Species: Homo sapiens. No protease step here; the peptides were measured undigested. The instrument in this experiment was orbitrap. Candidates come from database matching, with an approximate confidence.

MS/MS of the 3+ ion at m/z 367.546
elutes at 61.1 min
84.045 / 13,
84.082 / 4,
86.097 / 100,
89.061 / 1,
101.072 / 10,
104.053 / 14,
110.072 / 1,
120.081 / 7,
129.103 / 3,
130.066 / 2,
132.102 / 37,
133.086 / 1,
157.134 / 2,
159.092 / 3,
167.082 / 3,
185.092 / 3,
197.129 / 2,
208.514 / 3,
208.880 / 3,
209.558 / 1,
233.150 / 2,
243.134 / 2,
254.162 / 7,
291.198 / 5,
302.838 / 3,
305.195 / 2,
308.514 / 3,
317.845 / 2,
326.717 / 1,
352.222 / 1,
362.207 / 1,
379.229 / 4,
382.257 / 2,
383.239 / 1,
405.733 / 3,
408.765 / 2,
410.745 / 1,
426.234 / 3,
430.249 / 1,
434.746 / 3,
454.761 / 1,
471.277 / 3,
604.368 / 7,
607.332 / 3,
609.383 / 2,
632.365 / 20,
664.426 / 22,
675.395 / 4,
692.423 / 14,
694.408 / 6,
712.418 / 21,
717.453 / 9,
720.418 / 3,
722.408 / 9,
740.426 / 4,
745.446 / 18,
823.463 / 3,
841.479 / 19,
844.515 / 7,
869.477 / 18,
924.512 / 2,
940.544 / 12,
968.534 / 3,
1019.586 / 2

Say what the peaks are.
132.102 y1 +L, 233.150 y2 +T, 254.162 b2 +RP, 382.257 b3 +K, 609.383 b5 +NL, 305.195 b5 2+, 740.426 b6 +M, 434.746 b7 2+ +Q, 722.408 b6-H2O, 362.207 b6-NH3 2+, 426.234 b7-NH3 2+, 84.045 Imm-Q-NH3, 84.082 Imm-K-NH3, 86.097 Imm-L/I, 101.072 Imm-Q, 104.053 Imm-M

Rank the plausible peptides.
RPKNLMQTL
P(correct): 99%
Other contenders: -

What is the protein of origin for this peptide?
PALM2-AKAP2 fusion protein (PALM2AKAP2, Q9Y2D5), residues 1031 to 1039.